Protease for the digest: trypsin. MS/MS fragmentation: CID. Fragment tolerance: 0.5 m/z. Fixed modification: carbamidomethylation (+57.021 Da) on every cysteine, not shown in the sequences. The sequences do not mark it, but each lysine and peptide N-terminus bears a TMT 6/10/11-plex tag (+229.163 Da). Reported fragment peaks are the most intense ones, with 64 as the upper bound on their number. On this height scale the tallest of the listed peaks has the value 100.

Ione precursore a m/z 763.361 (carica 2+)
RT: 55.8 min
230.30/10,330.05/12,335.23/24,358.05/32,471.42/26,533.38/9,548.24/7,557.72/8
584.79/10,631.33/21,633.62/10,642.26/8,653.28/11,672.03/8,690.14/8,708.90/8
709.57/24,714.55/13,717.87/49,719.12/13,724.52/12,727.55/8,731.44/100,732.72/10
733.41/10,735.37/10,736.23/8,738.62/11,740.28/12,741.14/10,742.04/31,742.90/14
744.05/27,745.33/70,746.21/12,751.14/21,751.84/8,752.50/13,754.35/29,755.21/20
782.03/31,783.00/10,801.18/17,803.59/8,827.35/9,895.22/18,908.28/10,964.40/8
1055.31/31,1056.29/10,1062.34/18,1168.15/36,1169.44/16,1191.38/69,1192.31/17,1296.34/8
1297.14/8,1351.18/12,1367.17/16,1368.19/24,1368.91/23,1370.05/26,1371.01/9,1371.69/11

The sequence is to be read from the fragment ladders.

The precursor is at m/z 763.361, its charge is 2+, and its neutral mass is 1524.707 Da.

y ions, from the C-terminus, starting at water plus a proton (19.018):
y2 335.23: +316.21 = a gap that may be C(+57.02) + R (this step gives no order)
y(n) 782.03: +446.80 = an unresolved gap
y(n) 895.22: +113.19 = L/I
y(n) 1055.31: +160.09 = C(+57.02)
y(n) 1168.15: +112.84 = L/I
What remains between the final y ion and the whole peptide (MH+)? 357.56 = Q with the terminal +229.16

b series, N-terminal residue first, counted from a proton (1.007):
b1 358.05: +357.04 = Q with the terminal +229.16
b3 631.33: +273.28 = a gap that may be C(+57.02) + L/I, or S + W (this step gives no order)
b4 744.05: +112.72 = L/I
b5 801.18: +57.13 = G
b7 1062.34: +261.16 = a gap that may be C(+57.02) + T, or F + N, or M(+15.99) + N (this step gives no order)
b8 1191.38: +129.04 = E
Between the last b ion and the whole peptide (MH+ - H2O): 316.32 = a gap that may be C(+57.02) + R (this step gives no order)

So far the sequence reads QLCLG<261.16>E<316.21>, with masses in place of the unread parts. I and L are not distinguished.

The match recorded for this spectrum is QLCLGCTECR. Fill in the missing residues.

261.16 = C(cam)T (calculated 261.078)
316.21 = C(cam)R (calculated 316.132)
Its calculated mass is 1524.705 Da, and the precursor gives 1524.707.

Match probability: 0.99
Peak assignments: 335.23 y2, 782.03 y6, 895.22 y7, 1055.31 y8, 1168.15 y9, 584.79 y9++, 358.05 b1, 631.33 b3, 744.05 b4, 801.18 b5, 1062.34 b7, 1191.38 b8, 548.24 y4-NH3, 330.05 a1, 754.35 p-H2O++, 783.00 y6 isotope, 1056.29 y8 isotope, 1192.31 b8 isotope